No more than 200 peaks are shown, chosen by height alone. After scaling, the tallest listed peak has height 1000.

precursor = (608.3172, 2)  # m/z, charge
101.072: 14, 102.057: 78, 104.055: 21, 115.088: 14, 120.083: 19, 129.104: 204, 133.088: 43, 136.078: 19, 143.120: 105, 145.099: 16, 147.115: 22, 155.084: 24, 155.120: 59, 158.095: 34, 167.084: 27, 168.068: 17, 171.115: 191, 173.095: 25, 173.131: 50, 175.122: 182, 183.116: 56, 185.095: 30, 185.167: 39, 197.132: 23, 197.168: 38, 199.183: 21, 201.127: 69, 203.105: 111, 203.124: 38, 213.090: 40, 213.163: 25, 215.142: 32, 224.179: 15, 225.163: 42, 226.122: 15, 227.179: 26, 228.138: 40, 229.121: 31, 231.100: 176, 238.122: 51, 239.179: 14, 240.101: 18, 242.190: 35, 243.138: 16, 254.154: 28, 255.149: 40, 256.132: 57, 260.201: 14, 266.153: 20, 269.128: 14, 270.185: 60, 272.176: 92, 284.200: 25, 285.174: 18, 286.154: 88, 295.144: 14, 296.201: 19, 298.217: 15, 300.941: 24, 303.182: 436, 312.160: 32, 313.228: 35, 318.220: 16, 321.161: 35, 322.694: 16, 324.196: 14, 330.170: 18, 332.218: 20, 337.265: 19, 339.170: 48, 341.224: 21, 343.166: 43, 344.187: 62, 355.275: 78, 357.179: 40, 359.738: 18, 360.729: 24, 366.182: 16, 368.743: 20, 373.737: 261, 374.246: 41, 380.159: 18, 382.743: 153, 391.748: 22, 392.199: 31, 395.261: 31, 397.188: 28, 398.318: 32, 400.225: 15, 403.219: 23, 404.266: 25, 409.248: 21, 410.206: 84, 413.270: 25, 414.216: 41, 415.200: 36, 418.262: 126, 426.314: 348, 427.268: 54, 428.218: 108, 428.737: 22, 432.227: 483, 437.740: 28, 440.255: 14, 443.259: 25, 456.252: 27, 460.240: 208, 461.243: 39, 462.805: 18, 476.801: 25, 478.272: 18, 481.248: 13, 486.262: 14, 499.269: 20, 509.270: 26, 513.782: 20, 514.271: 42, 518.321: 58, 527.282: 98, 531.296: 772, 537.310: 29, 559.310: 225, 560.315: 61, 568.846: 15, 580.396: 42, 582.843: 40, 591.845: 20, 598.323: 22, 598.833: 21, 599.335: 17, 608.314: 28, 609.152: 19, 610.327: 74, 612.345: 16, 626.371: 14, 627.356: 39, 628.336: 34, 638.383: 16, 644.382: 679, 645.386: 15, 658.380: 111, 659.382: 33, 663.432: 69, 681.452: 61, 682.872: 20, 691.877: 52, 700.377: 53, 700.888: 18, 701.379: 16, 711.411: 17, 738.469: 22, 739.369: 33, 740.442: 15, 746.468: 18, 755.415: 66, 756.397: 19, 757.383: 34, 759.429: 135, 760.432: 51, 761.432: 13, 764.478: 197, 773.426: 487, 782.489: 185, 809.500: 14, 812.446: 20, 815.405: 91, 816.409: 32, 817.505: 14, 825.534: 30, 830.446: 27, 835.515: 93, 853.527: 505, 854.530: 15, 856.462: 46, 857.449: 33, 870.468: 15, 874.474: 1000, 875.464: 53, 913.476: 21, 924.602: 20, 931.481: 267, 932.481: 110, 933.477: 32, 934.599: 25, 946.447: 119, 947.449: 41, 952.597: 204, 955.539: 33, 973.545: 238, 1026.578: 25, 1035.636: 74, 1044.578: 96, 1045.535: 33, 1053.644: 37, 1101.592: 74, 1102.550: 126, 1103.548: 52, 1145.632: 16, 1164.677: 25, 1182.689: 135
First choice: IGVMDYYNLK
Assignment confidence: good, 90%
Mods: none; Formula: C56H86N12O16S; Calculated monoisotopic mass: 1214.6005 Da; Precursor mass error: +15.9 ppm; Bond coverage: 8 of 9; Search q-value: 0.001; From protein: Flotillin-like protein FloA (yqfA, A0A1D2LVS8); Stretches of unproven order: I1-G2
Peak assignments: y1-H2O 129.10, b2 171.12, y7 946.45, a2 143.12, y6 815.41, b3 270.19, y5 700.38, y7 isotope 947.45, y3 374.25, a3 242.19, y6 isotope 816.41, y4 537.31, precursor²⁺ 608.31, y1 147.12, imm. M 104.06, imm. Y 136.08, y5 isotope 701.38, y2 260.20
Probably co-isolated: LGLGDTVVGMPR (2+), giving y1 175.12, y2 272.18, b3 284.20, b4 341.22, y3 403.22, b5 456.25, y4 460.24, y5 559.31, y6 658.38, y7 759.43, y9 931.48, y11 1101.59

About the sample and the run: Recorded for this sample: material: bacterial cells; medium: meat simulation medium; time: exponential growth phase. The enzyme used for digestion was trypsin. Acquisition details: instrument Q Exactive HF-X, fragmentation HCD.